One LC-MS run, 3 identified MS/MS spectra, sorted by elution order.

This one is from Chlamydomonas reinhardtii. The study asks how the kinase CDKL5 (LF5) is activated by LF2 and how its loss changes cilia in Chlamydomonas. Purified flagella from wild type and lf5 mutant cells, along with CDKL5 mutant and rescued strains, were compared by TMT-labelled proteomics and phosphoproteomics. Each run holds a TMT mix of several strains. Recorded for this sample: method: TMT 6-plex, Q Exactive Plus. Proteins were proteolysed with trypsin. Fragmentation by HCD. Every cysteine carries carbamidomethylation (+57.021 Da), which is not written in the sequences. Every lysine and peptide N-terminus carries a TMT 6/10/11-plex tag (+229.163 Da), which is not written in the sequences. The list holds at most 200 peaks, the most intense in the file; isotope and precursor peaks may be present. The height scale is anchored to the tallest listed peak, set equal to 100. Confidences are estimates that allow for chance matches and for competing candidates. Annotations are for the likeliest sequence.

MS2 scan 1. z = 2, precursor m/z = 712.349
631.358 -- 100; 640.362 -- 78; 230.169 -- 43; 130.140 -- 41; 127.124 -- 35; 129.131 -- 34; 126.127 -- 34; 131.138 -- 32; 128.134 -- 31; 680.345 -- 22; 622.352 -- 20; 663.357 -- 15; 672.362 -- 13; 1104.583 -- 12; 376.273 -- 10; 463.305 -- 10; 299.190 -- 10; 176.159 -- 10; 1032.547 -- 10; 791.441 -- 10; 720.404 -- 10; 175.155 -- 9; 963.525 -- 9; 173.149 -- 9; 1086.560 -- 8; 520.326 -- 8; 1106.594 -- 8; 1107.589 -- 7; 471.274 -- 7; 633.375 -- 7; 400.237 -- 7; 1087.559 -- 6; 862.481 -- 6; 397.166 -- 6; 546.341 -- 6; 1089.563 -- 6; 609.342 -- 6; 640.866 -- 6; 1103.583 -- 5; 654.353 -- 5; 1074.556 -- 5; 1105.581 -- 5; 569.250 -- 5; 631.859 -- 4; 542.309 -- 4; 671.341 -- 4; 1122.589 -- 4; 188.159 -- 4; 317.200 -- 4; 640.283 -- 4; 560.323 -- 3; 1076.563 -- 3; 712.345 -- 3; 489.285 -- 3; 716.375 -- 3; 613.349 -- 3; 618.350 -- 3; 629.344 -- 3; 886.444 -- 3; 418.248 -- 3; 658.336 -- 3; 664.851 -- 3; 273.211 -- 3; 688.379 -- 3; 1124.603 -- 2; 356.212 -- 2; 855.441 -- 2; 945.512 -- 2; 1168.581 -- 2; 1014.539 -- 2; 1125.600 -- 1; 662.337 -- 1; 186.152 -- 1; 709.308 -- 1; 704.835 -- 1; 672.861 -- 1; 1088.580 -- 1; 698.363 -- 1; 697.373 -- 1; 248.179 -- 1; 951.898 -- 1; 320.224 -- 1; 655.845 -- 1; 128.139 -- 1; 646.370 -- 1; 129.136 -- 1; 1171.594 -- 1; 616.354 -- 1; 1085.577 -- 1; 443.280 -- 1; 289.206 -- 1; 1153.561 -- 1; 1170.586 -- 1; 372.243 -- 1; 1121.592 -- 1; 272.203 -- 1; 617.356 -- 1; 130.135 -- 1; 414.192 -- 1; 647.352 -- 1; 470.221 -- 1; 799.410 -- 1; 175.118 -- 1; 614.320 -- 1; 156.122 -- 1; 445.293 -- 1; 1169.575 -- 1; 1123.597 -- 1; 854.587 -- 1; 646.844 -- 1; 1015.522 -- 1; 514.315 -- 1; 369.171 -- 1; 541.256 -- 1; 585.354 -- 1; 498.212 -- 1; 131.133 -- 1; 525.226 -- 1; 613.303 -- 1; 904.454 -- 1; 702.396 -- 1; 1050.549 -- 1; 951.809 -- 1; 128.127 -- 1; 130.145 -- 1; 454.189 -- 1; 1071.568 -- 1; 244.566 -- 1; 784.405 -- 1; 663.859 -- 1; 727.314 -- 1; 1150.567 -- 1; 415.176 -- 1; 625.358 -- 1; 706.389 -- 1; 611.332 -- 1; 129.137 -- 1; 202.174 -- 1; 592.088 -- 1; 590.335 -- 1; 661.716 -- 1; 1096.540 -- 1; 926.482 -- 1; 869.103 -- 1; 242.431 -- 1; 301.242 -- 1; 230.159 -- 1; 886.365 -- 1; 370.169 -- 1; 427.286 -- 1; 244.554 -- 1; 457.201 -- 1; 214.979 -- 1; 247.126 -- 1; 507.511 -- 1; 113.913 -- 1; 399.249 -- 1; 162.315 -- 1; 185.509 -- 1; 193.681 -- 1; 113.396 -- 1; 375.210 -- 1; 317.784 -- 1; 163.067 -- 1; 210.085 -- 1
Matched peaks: y1 = 376.273, y2 = 463.305, y4 = 697.373, y5 = 784.405, y6 = 855.441, y7 = 926.482, b1 = 397.166, b2 = 498.212, b3 = 569.250, b4 = 640.283, b5 = 727.314, y2-H2O = 445.293, y3-CH4SO = 546.341, y4-CH4SO = 633.375, y4-NH3 = 680.345, y5-CH4SO = 720.404, y6-CH4SO = 791.441, y7-CH4SO = 862.481, y8-CH4SO = 963.525, b2-H3PO4 = 400.237, b3-H3PO4 = 471.274, b4-H3PO4 = 542.309, b5-H3PO4 = 629.344, b5-H2O = 709.308, b6-H3PO4 = 716.375, a1 = 369.171, a2 = 470.221, a3 = 541.256, p-H3PO4²⁺ = 663.357, p²⁺ = 712.345, tag ion = 230.169, reporter ion = 126.127, reporter ion = 127.124, reporter ion = 128.127, reporter ion = 128.134, reporter ion = 128.139, reporter ion = 129.131, reporter ion = 129.136, reporter ion = 129.137, reporter ion = 130.135, reporter ion = 130.140, reporter ion = 130.145, reporter ion = 131.133, reporter ion = 131.138, p-H3PO4²⁺ M+1 = 663.859
Candidates, best first: {"S[Phospho]TAASSM[Oxidation]SK": 0.85, "ST[Phospho]AASSM[Oxidation]SK": 0.15}

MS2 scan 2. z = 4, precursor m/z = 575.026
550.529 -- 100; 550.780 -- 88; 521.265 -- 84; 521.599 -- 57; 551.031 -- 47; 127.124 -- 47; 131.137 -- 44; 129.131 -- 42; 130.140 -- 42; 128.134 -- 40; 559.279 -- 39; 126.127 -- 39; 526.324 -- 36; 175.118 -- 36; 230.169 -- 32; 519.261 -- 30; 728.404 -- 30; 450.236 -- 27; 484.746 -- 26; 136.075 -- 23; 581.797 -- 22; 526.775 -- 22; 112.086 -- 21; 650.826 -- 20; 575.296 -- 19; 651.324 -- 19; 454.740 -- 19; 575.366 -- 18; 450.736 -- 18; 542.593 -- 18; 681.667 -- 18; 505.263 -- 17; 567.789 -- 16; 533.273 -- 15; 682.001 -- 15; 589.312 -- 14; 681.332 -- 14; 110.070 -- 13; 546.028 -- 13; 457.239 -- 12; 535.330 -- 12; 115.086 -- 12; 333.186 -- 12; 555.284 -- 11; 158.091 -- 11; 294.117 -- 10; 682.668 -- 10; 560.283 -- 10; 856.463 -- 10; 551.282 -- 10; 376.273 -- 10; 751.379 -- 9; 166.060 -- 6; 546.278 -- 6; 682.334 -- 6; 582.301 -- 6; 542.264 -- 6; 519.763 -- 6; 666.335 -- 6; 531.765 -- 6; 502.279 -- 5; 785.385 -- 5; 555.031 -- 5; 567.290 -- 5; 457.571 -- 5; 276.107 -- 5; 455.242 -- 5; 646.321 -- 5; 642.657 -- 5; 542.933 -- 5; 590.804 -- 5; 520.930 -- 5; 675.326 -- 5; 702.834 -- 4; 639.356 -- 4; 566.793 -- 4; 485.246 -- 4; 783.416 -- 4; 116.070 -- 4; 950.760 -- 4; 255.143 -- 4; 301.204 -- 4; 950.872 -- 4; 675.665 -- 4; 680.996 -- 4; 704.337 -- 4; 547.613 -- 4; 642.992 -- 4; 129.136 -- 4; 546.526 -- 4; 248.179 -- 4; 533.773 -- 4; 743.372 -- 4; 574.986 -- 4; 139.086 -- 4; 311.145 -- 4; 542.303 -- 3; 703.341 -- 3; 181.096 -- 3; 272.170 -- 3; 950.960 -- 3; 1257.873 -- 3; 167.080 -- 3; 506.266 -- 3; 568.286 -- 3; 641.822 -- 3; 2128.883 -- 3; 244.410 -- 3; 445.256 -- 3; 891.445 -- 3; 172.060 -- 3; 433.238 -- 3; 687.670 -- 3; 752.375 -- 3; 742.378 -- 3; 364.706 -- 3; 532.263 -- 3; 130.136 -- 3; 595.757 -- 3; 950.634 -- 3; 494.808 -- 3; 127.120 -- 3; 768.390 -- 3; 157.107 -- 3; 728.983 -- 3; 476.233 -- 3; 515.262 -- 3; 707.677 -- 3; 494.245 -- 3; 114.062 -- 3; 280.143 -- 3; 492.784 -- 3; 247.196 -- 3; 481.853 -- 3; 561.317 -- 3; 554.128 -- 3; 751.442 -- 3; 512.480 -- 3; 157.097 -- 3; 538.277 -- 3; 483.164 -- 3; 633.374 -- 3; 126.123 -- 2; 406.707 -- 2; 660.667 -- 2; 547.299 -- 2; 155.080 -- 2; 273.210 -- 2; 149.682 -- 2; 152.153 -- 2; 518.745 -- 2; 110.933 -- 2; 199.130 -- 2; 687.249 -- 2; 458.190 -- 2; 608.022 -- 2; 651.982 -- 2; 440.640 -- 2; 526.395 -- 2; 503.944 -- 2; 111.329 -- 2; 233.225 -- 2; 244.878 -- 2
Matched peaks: y1 = 175.118, y3 = 333.186, y5 = 559.279, y5²⁺ = 280.143, y8²⁺ = 450.236, b3 = 445.256, b4 = 502.279, b5 = 589.312, b7²⁺ = 454.740, b8²⁺ = 519.261, b9²⁺ = 567.789, y1-H2O = 157.107, y1-NH3 = 158.091, y7-NH3 = 785.385, y9-H3PO4²⁺ = 484.746, y10-H3PO4²⁺ = 533.273, y11-H3PO4²⁺ = 581.797, y12-H3PO4²⁺ = 646.321, b7-NH3 = 891.445, b11-H3PO4²⁺ = 650.826, a5 = 561.317, p-H3PO4⁴⁺ = 550.529, Imm-R-NH3 = 112.086, Imm-Y = 136.075, tag ion = 230.169, reporter ion = 126.123, reporter ion = 126.127, reporter ion = 127.120, reporter ion = 127.124, reporter ion = 128.134, reporter ion = 129.131, reporter ion = 129.136, reporter ion = 130.136, reporter ion = 130.140, reporter ion = 131.137, y8²⁺ M+1 = 450.736, b7²⁺ M+1 = 455.242, y9-H3PO4²⁺ M+1 = 485.246, b8²⁺ M+1 = 519.763, y10-H3PO4²⁺ M+1 = 533.773, p-H3PO4⁴⁺ M+1 = 550.780, p-H3PO4⁴⁺ M+2 = 551.031, p-H3PO4⁴⁺ M+3 = 551.282, y5 M+1 = 560.283, b9²⁺ M+1 = 568.286, y11-H3PO4²⁺ M+1 = 582.301, b11-H3PO4²⁺ M+1 = 651.324
Candidates, best first: {"SGAGSYREPPS[Phospho]PSRPESAR": 0.99}

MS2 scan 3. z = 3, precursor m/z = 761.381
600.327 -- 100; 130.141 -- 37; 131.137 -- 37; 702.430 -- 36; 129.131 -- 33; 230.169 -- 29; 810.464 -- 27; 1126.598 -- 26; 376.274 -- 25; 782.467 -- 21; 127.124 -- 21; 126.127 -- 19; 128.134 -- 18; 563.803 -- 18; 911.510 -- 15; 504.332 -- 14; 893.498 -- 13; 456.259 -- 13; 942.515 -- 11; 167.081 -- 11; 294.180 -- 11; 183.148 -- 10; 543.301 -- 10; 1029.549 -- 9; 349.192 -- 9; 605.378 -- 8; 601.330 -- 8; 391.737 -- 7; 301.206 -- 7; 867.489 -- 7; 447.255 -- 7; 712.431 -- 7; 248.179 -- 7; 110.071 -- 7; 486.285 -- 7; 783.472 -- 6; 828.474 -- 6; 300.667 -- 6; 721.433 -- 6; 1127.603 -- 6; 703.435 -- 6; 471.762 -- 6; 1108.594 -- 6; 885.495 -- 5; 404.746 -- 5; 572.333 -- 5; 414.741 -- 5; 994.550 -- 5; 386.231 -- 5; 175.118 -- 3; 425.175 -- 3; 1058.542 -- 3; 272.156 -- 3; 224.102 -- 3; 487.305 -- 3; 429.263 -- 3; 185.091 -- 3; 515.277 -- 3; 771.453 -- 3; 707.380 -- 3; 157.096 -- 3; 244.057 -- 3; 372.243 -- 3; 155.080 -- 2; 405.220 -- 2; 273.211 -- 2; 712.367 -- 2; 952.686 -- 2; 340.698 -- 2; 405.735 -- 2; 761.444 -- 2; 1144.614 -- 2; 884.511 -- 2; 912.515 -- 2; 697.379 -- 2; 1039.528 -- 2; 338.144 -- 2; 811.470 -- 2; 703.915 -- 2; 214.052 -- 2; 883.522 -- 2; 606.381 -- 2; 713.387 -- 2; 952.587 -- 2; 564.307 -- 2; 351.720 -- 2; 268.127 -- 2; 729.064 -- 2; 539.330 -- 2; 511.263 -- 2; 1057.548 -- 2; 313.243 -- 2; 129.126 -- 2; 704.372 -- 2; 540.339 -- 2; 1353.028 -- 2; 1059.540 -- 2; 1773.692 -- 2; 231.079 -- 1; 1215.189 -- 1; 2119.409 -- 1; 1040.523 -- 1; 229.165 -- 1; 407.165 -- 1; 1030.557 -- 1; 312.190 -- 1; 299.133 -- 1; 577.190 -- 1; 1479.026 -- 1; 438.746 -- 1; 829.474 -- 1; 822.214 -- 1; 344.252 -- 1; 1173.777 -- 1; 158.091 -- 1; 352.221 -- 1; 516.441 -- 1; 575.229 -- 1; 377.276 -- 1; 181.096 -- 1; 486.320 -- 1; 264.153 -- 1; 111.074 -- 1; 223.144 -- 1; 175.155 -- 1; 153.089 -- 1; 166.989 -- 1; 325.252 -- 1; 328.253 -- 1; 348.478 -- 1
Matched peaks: y1 = 376.274, y2 = 504.332, y3 = 605.378, y4 = 702.430, y4²⁺ = 351.720, b1 = 301.206, b2 = 372.243, b3 = 429.263, b4 = 486.285, b5 = 543.301, b6 = 600.327, b7 = 697.379, b8 = 810.464, b9 = 911.510, b10 = 1058.542, y2-H2O = 486.320, y2-NH3 = 487.305, y5-H3PO4 = 771.453, y5-H3PO4²⁺ = 386.231, y6-H3PO4 = 828.474, y6-H3PO4²⁺ = 414.741, y7-H3PO4 = 885.495, y8-H3PO4 = 942.515, y8-H3PO4²⁺ = 471.762, y9-H3PO4 = 1029.549, y9-H3PO4²⁺ = 515.277, y10-H3PO4 = 1126.598, y10-H3PO4²⁺ = 563.803, b9-H2O = 893.498, b10-CH4SO = 994.550, a1 = 273.211, a2 = 344.252, a6 = 572.333, a8 = 782.467, GP internal = 155.080, PS-CO internal = 157.096, PS-H2O internal = 167.081, PS internal = 185.091, PIT-H2O internal = 294.180, PSGG internal = 299.133, PIT internal = 312.190, tag ion = 230.169, reporter ion = 126.127, reporter ion = 127.124, reporter ion = 128.134, reporter ion = 129.126, reporter ion = 129.131, reporter ion = 130.141, reporter ion = 131.137, y4²⁺ M+1 = 352.221, y1 M+1 = 377.276, y10-H3PO4²⁺ M+1 = 564.307, b6 M+1 = 601.330, y3 M+1 = 606.381, y4 M+1 = 703.435, a8 M+1 = 783.472, b8 M+1 = 811.470, y6-H3PO4 M+1 = 829.474, b9 M+1 = 912.515, y9-H3PO4 M+1 = 1030.557, b10 M+1 = 1059.540, y10-H3PO4 M+1 = 1127.603
Candidates, best first: {"AAGGGGPITM[Oxidation]PSGGGS[Phospho]PTQK": 0.99}